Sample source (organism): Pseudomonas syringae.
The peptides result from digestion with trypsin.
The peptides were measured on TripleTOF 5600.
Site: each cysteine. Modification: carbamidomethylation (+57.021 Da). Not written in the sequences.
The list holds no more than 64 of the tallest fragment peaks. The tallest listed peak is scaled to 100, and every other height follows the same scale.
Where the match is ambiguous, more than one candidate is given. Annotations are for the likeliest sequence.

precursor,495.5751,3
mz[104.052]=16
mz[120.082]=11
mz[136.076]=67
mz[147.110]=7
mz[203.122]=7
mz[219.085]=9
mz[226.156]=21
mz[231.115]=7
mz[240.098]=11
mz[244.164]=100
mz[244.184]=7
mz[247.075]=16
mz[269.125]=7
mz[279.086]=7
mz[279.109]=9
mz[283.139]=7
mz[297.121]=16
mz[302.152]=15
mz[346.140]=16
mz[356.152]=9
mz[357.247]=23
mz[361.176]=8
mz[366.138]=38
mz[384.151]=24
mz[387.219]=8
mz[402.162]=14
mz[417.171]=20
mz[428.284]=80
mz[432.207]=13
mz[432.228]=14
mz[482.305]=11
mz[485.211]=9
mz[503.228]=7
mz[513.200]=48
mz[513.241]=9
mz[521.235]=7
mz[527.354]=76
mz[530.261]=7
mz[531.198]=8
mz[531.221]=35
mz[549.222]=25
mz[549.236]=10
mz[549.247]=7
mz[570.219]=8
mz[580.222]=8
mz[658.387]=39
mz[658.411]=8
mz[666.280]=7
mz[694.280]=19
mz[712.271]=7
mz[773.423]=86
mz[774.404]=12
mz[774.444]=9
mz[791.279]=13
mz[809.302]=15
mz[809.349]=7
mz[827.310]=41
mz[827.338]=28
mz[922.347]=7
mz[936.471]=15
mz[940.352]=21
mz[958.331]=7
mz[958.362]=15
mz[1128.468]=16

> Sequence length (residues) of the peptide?
Its length is 14 residues.

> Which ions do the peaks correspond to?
[(104.052, "imm(M)"), (120.082, "imm(F)"), (136.076, "imm(Y)"), (147.110, "y1"), (203.122, "internal MV-CO"), (226.156, "y2-H2O"), (231.115, "internal MV"), (240.098, "b3-H2O"), (244.164, "y2"), (247.075, "internal DM"), (297.121, "b4-H2O"), (302.152, "internal MVA"), (346.140, "internal DMV"), (357.247, "y3"), (384.151, "b5-H2O"), (387.219, "y7 2+"), (402.162, "b5"), (428.284, "y4"), (521.235, "a6"), (527.354, "y5"), (531.221, "b6-H2O"), (549.236, "b6"), (658.387, "y6"), (694.280, "b7-H2O"), (773.423, "y7"), (809.302, "b8-H2O"), (827.310, "b8"), (936.471, "y8"), (940.352, "b9-H2O"), (958.362, "b9"), (1128.468, "b11")]

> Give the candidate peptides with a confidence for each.
EGAGSFYDMVAIPK
Reliability: 99%

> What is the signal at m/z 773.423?
m/z 773.423: y7, the last 7 residues (DMVAIPK), charge 1+.

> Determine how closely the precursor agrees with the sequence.
The error is +1.2 ppm, given a calculated m/z of 495.5745.

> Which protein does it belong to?
Putrescine transport system substrate-binding protein (SAMN05444065_11218, A0AB38BWT3), residues 266 to 279; the same sequence is also encoded elsewhere (other genes: 9).